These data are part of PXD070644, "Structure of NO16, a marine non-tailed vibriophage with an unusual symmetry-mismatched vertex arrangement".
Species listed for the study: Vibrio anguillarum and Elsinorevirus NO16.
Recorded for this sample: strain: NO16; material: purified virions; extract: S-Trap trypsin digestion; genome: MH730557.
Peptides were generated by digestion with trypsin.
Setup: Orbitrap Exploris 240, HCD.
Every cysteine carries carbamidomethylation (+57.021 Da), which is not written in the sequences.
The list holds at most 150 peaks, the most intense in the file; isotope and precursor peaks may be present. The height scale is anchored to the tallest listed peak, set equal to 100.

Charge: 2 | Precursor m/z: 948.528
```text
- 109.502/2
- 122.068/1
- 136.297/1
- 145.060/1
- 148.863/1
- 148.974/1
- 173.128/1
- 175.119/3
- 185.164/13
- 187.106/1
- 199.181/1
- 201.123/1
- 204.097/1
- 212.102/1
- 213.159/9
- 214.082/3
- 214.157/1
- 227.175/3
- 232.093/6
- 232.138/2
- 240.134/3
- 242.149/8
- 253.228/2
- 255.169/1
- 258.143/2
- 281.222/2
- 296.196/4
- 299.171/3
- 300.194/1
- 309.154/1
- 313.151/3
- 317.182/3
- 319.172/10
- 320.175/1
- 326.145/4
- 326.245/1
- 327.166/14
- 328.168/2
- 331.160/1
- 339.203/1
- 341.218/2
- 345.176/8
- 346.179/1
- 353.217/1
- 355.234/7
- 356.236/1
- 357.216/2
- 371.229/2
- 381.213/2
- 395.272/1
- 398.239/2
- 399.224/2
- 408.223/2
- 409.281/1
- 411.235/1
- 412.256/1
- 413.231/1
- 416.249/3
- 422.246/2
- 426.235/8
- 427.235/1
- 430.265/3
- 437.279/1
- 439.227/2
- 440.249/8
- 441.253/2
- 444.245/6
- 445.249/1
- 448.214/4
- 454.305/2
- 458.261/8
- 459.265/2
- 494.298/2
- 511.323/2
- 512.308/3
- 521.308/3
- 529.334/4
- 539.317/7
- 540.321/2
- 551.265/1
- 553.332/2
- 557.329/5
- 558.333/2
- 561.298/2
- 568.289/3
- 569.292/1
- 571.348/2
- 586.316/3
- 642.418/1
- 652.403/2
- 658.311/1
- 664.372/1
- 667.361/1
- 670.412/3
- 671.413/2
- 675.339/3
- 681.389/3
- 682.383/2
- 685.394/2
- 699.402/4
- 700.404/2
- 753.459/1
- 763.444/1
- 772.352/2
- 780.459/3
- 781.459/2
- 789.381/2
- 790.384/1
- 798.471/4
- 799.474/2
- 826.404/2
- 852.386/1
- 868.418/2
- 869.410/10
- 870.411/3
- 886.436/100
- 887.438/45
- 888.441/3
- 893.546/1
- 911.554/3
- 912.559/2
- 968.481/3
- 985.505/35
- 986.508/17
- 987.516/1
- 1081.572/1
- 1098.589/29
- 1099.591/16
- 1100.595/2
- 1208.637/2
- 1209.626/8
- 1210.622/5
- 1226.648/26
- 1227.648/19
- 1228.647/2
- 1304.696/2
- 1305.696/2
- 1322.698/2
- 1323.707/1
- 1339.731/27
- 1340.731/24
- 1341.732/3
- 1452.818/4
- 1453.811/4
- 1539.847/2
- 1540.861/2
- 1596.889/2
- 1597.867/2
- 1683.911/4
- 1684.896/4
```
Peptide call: LVSGSILQLVPNNLESGR
Probability: 99%
Molecular formula: C82H142N24O27
Cleavages seen: 16 of 17
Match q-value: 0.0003
Interpreted peaks: 886.436 [y(8)+]; 887.438 [y(8)+ isotope]; 985.505 [y(9)+]; 1098.589 [y(10)+]; 1339.731 [y(12)+]; 1226.648 [y(11)+]; 1340.731 [y(12)+ isotope]; 1227.648 [y(11)+ isotope]; 986.508 [y(9)+ isotope]; 1099.591 [y(10)+ isotope]; 185.164 [a(2)+]; 319.172 [y(3)+]; 869.410 [y(8)-NH3+]; 213.159 [b(2)+]; 1209.626 [y(11)-NH3+]; 242.149 [internal LQ]; 345.176 [internal SGSI]; 426.235 [b(5)-H2O+]; 355.234 [internal ILQ]; 539.317 [b(6)-H2O+]; 444.245 [b(5)+]; 232.093 [internal SGS]; 557.329 [b(6)+]; 1210.622 [y(11)-NH3+ isotope]; 1453.811 [y(13)+ isotope]; 798.471 [b(8)+]; 1452.818 [y(13)+]; 326.145 [internal PNN]; 1683.911 [y(16)+]; 529.334 [a(6)+]; 448.214 [y(4)+]; 227.175 [internal IL]; 870.411 [y(8)-NH3+ isotope]; 175.119 [y(1)+]; 214.082 [internal SGS-H2O]; 888.441 [y(8)+ 2nd isotope]; 416.249 [a(5)+]; 1341.732 [y(12)+ 2nd isotope]; 240.134 [internal GSI-H2O]; 780.459 [b(8)-H2O+]; 911.554 [b(9)+]; 675.339 [y(6)+]; 968.481 [y(9)-NH3+]; 670.412 [b(7)+]; 371.229 [internal GSIL]; 439.227 [internal PNNL]; 1208.637 [y(11)-H2O+]; 1228.647 [y(11)+ 2nd isotope]; 232.138 [y(2)+]; 652.403 [b(7)-H2O+]; 454.305 [internal LQLV]; 789.381 [y(7)+]; 258.143 [internal GSI]; 799.474 [b(8)+ isotope]; 772.352 [y(7)-NH3+]; 1540.861 [y(14)+ isotope]; 561.298 [y(5)+]; 341.218 [internal QLV]; 1100.595 [y(10)+ 2nd isotope]; 540.321 [b(6)-H2O+ isotope]; 781.459 [b(8)-H2O+ isotope]; 868.418 [y(8)-H2O+]; 671.413 [b(7)+ isotope]; 1539.847 [y(14)+]; 1322.698 [y(12)-NH3+]; 558.333 [b(6)+ isotope]; 912.559 [b(9)+ isotope]; 357.216 [b(4)+]; 987.516 [y(9)+ 2nd isotope]; 300.194 [b(3)+]; 201.123 [internal SI]; 658.311 [y(6)-NH3+]; 339.203 [b(4)-H2O+]; 212.102 [internal PN]; 199.181 [internal IL-CO]; 427.235 [b(5)-H2O+ isotope]; 1081.572 [y(10)-NH3+]; 331.160 [internal VSGS]; 187.106 [internal VS]; 790.384 [y(7)+ isotope]; 173.128 [internal SI-CO]; 642.418 [a(7)+]; 445.249 [b(5)+ isotope]; 356.236 [internal ILQ isotope]; 145.060 [internal SG]; 1323.707 [y(12)-NH3+ isotope]; 346.179 [internal SGSI isotope]; 893.546 [b(9)-H2O+]; 320.175 [y(3)+ isotope]